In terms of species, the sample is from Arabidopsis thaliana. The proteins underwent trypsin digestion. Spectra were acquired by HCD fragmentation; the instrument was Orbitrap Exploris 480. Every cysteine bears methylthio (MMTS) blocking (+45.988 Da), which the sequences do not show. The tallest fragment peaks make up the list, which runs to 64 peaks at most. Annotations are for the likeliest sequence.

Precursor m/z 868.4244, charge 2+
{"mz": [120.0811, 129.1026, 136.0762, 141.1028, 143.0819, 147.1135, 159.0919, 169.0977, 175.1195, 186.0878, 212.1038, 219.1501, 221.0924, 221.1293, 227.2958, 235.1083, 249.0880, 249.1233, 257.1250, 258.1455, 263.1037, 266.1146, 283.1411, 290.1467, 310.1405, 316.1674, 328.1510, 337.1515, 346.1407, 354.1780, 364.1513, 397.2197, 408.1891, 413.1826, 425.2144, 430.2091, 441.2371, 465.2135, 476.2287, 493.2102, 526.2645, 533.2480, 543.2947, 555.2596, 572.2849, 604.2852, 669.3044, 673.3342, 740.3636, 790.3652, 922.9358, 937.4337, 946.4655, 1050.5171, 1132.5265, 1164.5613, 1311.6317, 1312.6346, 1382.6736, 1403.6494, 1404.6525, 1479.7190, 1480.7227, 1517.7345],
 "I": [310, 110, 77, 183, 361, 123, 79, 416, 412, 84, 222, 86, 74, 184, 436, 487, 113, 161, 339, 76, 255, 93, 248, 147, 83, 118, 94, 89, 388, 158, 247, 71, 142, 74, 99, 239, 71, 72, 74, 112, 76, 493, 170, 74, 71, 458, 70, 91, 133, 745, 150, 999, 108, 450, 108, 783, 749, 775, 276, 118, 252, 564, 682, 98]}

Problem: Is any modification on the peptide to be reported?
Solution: None.

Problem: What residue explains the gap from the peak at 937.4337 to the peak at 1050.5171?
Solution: Subtraction gives 113.0834, which matches the residue mass of leucine or isoleucine (L/I) (113.0841).

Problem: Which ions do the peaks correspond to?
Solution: 175.1195 y1, 290.1467 y2, 476.2287 y3, 533.2480 y4, 604.2852 y5, 790.3652 y6, 937.4337 y7, 1050.5171 y8, 1164.5613 y9, 1311.6317 y10, 1382.6736 y11, 1479.7190 y12, 740.3636 y12^2+, 143.0819 b2, 257.1250 b3, 354.1780 b4, 425.2144 b5, 572.2849 b6, 337.1515 b4-NH3, 408.1891 b5-NH3, 555.2596 b6-NH3, 669.3044 b7-NH3, 397.2197 a5, 141.1028 int(PA-CO), 169.0977 int(PA), 186.0878 int(AN), 212.1038 int(NP), 283.1411 int(ANP), 316.1674 int(PAF), 430.2091 int(NPAF), 543.2947 int(PAFNL), 120.0811 F immonium, 159.0919 W immonium, 1312.6346 y10 13C, 1480.7227 y12 13C

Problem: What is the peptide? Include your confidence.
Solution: {"AANPAFNLFWAGWDR": "99%"}

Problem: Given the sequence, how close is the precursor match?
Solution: The mass error is +4.4 ppm, as the calculated m/z is 868.4206.